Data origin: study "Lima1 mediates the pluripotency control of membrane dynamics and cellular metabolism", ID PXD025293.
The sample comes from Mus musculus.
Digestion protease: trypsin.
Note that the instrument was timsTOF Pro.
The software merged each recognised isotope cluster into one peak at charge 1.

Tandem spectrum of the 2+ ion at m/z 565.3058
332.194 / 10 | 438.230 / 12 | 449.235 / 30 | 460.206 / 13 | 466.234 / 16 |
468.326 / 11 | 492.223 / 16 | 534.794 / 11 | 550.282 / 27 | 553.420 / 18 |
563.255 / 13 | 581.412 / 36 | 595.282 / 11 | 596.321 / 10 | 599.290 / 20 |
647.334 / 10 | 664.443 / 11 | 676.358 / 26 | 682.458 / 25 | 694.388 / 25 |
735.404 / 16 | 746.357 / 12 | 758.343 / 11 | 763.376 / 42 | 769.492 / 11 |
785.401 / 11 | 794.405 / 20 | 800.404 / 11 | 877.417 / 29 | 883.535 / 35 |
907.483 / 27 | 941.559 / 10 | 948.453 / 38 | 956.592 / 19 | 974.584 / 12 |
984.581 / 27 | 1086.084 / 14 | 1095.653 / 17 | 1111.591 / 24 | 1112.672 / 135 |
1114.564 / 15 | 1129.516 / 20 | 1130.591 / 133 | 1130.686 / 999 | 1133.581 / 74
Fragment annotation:
735.404,y7+
694.388,b7+
Proposed peptide: HSAVTVVMASK
Assignment confidence: 50%
Also possible: something else (50%)
Observed mass: 1128.597 Da